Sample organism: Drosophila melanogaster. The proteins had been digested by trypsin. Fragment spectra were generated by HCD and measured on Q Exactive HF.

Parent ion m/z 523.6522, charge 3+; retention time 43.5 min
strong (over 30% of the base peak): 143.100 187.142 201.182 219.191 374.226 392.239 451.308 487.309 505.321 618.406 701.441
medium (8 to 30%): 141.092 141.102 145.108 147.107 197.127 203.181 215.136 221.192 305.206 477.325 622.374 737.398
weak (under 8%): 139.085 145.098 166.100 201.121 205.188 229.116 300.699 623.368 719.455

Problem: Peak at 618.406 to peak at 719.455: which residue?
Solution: Taking the difference yields 101.049, in agreement with threonine (T), residue mass 101.048.

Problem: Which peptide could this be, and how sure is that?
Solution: [iTRAQ8plex]-SIITLDGNK[iTRAQ8plex]
Reliability: 99%

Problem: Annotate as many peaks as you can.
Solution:
| m/z | ion |
|---|---|
| 505.321 | b2+ |
| 392.239 | b1+ |
| 187.142 | int(IT-CO) |
| 618.406 | b3+ |
| 487.309 | b2-H2O+ |
| 701.441 | b4-H2O+ |
| 451.308 | y1+ |
| 622.374 | y3+ |
| 477.325 | a2+ |
| 197.127 | int(IT-H2O) |
| 305.206 | cleaved tag |
| 737.398 | y4+ |
| 215.136 | int(IT) |
| 201.121 | int(LD-CO) |
| 229.116 | int(LD) |
| 719.455 | b4+ |

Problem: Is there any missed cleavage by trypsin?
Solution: Count: 0.

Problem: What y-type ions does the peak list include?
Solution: y1, y3 and y4.